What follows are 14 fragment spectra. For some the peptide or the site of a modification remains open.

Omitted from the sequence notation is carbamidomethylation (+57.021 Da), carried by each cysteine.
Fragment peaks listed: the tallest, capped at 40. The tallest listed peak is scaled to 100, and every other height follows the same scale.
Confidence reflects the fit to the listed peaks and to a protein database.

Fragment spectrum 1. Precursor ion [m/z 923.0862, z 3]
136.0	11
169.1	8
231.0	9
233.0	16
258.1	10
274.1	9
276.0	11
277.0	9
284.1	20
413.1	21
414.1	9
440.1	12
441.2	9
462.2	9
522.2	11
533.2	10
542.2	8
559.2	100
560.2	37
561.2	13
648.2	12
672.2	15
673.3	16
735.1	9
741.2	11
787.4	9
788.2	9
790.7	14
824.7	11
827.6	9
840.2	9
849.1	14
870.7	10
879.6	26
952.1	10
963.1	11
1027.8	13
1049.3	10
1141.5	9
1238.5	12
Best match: LFGSQNTTEYM[Oxidation]ELTSFDDIPWEK (fairly confident)
Bonds covered: 8 of 22 | Precursor neutral mass: 2766.237 Da
Annotated peaks: y4 at 559.2, y4 13C at 560.2, a2 at 233.0, y5 at 672.2, immonium Y at 136.0, y2 at 276.0, y8 at 1049.3, b5 at 533.2, y3 at 462.2, y6 at 787.4, b10 at 1141.5, y4-NH3 at 542.2

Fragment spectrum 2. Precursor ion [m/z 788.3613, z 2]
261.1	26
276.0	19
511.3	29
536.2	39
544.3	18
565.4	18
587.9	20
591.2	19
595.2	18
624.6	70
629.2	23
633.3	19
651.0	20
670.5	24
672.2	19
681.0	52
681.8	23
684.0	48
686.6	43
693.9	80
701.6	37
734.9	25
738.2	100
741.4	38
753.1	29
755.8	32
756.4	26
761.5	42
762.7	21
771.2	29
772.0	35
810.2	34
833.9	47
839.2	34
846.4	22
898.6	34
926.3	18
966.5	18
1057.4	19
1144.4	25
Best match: GVFQGNCAACHIGGK (fairly confident)
Bonds covered: 4 of 14 | Precursor neutral mass: 1574.708 Da
Annotated peaks: y5 at 511.3, y3 at 261.1, y11 at 1144.4, a3 at 276.0, y10(2+) at 544.3

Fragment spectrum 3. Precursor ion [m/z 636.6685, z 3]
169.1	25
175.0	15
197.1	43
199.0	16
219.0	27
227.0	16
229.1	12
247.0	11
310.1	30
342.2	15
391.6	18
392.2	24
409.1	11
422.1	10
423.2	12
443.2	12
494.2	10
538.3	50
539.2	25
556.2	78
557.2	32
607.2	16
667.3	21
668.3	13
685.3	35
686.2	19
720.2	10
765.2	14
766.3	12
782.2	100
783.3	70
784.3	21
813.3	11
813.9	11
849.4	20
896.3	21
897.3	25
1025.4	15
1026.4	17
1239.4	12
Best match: VFPVILDVENPEFYAR (confident)
Bonds covered: 9 of 15 | Precursor neutral mass: 1906.984 Da
Annotated peaks: y6 at 782.2, y4 or b5 at 556.2, b5-H2O or y4-H2O at 538.3, y5 at 685.3, a2 at 219.0, y7 at 896.3, y5 13C at 686.2, y6(2+) at 391.6, y8 at 1025.4, y1 at 175.0, y6-NH3 at 765.2, b2-H2O or y2-NH3 at 229.1, y10 at 1239.4, b4 at 443.2, b2 at 247.0, y3 at 409.1

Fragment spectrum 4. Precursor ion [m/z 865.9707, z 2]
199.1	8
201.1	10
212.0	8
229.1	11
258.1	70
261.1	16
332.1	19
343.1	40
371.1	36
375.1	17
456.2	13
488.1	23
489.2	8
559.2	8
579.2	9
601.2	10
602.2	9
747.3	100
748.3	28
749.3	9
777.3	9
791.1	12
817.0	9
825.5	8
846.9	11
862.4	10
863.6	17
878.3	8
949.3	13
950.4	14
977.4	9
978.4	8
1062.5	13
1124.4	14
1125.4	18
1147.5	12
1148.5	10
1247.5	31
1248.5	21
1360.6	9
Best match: AADLIGQLSDPNYLLK (fairly confident)
Bonds covered: 7 of 15 | Precursor neutral mass: 1729.927 Da
Annotated peaks: y6 at 747.3, b3 at 258.1, a4 at 343.1, b4 at 371.1, y11 at 1247.5, y6 13C at 748.3, y11 13C at 1248.5, a5 at 456.2, y9 at 1062.5, y8 at 949.3, y7 at 862.4, y12 at 1360.6

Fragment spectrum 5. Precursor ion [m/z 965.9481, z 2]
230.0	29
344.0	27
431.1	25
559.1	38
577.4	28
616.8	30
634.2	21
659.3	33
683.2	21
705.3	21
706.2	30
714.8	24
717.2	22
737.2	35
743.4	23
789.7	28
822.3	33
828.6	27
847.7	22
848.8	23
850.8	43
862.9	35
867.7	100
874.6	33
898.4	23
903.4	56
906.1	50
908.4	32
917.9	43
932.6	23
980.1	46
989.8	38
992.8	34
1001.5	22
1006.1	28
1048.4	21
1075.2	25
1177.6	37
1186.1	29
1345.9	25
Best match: SMQTELEITEGM[Oxidation]RFDK (tentative)
Precursor neutral mass: 1929.882 Da
Annotated peaks: b5-H2O at 559.1, b5 at 577.4, b4-NH3 at 431.1, y7 at 898.4, b8 at 932.6

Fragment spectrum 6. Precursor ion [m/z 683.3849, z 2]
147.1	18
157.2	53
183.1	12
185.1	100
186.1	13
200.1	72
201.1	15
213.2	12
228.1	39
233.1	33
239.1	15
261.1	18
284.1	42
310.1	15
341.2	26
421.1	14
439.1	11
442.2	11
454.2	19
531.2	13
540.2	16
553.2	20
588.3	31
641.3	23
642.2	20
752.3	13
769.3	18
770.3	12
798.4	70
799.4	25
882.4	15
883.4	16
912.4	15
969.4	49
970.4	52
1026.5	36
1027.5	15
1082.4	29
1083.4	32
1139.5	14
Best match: ALVISLQTTEYK (confident)
Bonds covered: 10 of 11 | Precursor neutral mass: 1364.755 Da
Annotated peaks: b2 at 185.1, a2 at 157.2, y8 at 969.4, b3 at 284.1, y9 at 1082.4, y5 at 641.3, y6 at 769.3, y1 at 147.1, y4 at 540.2, y7 at 882.4, y2 at 310.1, y3-H2O at 421.1, y6-NH3 at 752.3, y3 at 439.1, y7(2+) at 442.2

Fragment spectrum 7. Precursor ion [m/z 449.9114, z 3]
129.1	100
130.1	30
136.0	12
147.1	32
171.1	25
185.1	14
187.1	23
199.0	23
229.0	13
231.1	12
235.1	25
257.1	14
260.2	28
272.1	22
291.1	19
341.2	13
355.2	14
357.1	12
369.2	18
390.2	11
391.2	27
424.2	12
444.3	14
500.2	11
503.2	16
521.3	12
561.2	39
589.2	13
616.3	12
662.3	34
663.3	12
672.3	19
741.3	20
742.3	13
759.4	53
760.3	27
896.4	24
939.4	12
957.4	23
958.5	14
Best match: MMKPTPTGLMLK (confident)
Bonds covered: 6 of 11 | Precursor neutral mass: 1346.712 Da
Annotated peaks: y1-H2O at 129.1, y7 at 759.4, y5 at 561.2, y6 at 662.3, y1 at 147.1, y2 at 260.2, y3 at 391.2, y7 13C at 760.3, a2 at 235.1, b9 or y9 at 957.4, b5 at 589.2, y6 13C at 663.3, b9-H2O or y9-H2O at 939.4

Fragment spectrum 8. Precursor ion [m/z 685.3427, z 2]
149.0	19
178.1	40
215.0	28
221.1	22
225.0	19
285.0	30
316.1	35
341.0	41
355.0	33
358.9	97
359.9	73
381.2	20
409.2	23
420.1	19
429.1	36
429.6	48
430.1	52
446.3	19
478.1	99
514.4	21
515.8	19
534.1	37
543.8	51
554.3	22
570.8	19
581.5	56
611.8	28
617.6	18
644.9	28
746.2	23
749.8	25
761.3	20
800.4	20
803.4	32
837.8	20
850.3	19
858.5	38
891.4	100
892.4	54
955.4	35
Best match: VDVTPPPM[Oxidation]DINR (fairly confident)
Bonds covered: 4 of 11 | Precursor neutral mass: 1368.671 Da
Annotated peaks: y8(2+) at 478.1, y7(2+) at 430.1, y7 at 858.5, y8 at 955.4, b2 at 215.0, y6 at 761.3, y6(2+) at 381.2

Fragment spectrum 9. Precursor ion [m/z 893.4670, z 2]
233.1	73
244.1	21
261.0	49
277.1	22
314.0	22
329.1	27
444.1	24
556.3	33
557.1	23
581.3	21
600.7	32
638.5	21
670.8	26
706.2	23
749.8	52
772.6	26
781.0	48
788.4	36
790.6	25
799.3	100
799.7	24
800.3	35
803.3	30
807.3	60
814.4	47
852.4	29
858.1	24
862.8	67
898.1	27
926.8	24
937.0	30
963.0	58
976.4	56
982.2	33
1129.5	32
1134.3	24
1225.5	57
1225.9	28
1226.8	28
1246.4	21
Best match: FIVSNPSEIPESELPK (fairly confident)
Bonds covered: 4 of 15 | Precursor neutral mass: 1784.919 Da
Annotated peaks: y7 at 799.3, a2 at 233.1, y11 at 1225.5, b2 at 261.0, y2 at 244.1

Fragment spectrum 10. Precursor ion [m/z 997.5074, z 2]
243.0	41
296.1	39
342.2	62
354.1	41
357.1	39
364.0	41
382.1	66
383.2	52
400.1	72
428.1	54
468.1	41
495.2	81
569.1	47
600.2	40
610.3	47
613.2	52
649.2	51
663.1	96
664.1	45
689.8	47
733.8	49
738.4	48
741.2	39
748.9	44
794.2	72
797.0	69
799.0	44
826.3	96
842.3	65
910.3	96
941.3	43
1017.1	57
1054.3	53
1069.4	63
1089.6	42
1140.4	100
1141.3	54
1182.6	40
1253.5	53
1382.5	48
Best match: LANTLVELAENYGQTTEK (confident)
Bonds covered: 8 of 17 | Precursor neutral mass: 1993.000 Da
Annotated peaks: y10 at 1140.4, y7 at 826.3, y6 at 663.1, b5-H2O at 495.2, b4 at 400.1, b4-H2O at 382.1, y9 at 1069.4, y10 13C at 1141.3, y11 at 1253.5, y12 at 1382.5, y6 13C at 664.1, y17(2+) at 941.3, b7 or y13(2+) at 741.2

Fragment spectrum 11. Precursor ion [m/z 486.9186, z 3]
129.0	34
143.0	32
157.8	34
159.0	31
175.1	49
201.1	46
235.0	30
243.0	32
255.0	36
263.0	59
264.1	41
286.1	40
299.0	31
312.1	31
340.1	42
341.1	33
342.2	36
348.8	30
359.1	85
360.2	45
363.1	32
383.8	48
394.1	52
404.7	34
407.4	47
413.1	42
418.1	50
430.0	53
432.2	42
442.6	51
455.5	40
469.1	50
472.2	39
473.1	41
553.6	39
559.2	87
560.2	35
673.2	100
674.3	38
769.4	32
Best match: EDLESVLNSLSPR (fairly confident)
Bonds covered: 4 of 12 | Precursor neutral mass: 1457.734 Da
Annotated peaks: b6 or y6 at 673.2, y5 at 559.2, y3 at 359.1, y7(2+) or b7(2+) at 394.1, y1 at 175.1, y4 at 472.2, y5 13C at 560.2

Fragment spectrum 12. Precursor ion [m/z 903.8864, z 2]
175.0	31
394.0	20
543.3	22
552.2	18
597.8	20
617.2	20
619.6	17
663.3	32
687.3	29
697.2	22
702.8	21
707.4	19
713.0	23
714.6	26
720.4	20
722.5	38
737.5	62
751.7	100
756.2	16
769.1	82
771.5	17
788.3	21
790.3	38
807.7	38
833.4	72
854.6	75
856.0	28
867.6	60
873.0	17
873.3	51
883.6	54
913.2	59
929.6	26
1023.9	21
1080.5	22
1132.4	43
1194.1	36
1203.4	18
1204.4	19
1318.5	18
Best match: NNNFNAENTTYSFDR (fairly confident)
Bonds covered: 6 of 14 | Precursor neutral mass: 1805.758 Da
Annotated peaks: y9 at 1132.4, y13(2+) at 790.3, y1 at 175.0, y5 at 687.3, y6 at 788.3, y10 at 1203.4

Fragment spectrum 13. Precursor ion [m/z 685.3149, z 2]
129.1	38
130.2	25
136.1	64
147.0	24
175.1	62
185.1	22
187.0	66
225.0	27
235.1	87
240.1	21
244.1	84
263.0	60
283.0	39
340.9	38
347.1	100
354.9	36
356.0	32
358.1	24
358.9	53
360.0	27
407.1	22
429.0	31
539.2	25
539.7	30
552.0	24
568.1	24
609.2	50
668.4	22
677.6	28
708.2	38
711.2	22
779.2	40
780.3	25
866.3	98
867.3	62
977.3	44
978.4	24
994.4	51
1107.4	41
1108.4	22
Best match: MMLQSAVFDGDR (confident)
Bonds covered: 8 of 11 | Precursor neutral mass: 1368.615 Da
Annotated peaks: y3 at 347.1, y8 at 866.3, a2 at 235.1, y1 at 175.1, y8 13C at 867.3, b2 at 263.0, y9 at 994.4, y5 at 609.2, y10 at 1107.4, y7 at 779.2, y6 at 708.2, y6(2+) at 354.9, y7 13C at 780.3, b3-H2O at 358.1, y10 13C at 1108.4

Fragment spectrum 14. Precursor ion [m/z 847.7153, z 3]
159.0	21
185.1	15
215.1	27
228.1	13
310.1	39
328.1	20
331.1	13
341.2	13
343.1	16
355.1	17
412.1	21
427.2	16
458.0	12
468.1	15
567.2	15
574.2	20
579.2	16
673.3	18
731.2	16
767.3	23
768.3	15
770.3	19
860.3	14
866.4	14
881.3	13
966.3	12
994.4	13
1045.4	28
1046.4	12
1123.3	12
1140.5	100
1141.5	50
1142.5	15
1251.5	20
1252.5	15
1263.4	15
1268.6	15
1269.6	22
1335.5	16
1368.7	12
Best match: DSQVLYTDVWASMGQEQEANNR (tentative)
Precursor neutral mass: 2540.124 Da
Annotated peaks: y9 at 1045.4, b4-H2O at 412.1, immonium W at 159.0, y6 at 731.2, b2-H2O at 185.1, y11 at 1263.4, y7 at 860.3, b3 at 331.1, y9 13C at 1046.4

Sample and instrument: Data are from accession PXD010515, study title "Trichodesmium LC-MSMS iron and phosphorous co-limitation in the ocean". Organism: Trichodesmium erythraeum IMS101. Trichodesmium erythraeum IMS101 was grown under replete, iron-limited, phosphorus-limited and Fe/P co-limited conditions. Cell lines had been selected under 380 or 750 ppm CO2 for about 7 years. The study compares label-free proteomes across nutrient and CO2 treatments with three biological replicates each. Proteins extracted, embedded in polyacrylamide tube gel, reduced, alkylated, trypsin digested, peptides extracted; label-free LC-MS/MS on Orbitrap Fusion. Experimental condition: strain: IMS101. Peptides were generated by digestion with trypsin. Data acquired on Orbitrap Fusion. MS2 resolution: low (0.5 m/z tolerance).